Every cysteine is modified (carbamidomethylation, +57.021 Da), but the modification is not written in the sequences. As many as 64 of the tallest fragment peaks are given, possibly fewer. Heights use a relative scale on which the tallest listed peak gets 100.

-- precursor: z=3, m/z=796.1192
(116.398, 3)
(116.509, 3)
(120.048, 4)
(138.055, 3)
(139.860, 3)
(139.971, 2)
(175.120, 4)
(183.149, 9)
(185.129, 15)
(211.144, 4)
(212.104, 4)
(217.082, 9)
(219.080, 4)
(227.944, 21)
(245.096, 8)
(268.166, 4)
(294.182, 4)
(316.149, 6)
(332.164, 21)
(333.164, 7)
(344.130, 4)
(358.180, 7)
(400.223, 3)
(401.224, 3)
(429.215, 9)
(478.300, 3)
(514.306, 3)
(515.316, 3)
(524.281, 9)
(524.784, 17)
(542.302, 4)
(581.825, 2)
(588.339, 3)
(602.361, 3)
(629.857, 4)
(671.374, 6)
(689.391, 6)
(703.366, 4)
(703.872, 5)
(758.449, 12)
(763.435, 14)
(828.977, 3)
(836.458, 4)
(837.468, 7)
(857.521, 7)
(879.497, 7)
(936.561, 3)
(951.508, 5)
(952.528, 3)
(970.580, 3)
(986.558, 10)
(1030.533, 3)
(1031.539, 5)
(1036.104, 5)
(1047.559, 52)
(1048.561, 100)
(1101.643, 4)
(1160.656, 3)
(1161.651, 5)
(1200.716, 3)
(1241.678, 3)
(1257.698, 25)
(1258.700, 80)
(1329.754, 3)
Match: SEVVTLTAAGKEVMLVGIGDKIR
Certainty: 90%
Chemical formula: C104H184N28O33S
Calculated mass: 2385.3301 Da
Precursor mass error: +2.4 ppm
Bonds covered: 12 of 22
Precursor neutral mass: 2385.336 Da
Order not fixed by the main ion series: S1-E2, T5-L6, A8-K11, M14-L15, G17-I18, G19-I22
Fragment annotation: 175.120 -> y1, 588.339 -> y5, 758.449 -> y7, 857.521 -> y8, 1101.643 -> y10, 1200.716 -> y11, 1329.754 -> y12, 828.977 -> y16++, 879.497 -> y17++, 986.558 -> y19++, 1036.104 -> y20++, 217.082 -> b2, 316.149 -> b3, 514.306 -> y4-NH3
Looks chimeric with: IAM[Oxidation]PLPNFSSLNLR/2 at m/z 794.93, with 185.129 -> b2, 332.164 -> b3, 429.215 -> b4, 542.302 -> b5, 602.361 -> y5, 689.391 -> y6, 836.458 -> y7, 1047.559 -> y9, 1257.698 -> y11

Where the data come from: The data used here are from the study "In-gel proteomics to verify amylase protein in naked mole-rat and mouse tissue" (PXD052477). The study's record names Mus musculus and Heterocephalus glaber. Tissue homogenized in RIPA, SDS-PAGE, gel bands (22-65 kDa) excised, reduced, alkylated, trypsin digested, StageTip cleanup; nanoLC C18 on Orbitrap Exploris 480 with FAIMS (-40/-60 V), DDA top 12. Experimental condition: extract: in-gel tryptic digest. The proteins had been digested by trypsin. Measured on Orbitrap Exploris 480 (HCD).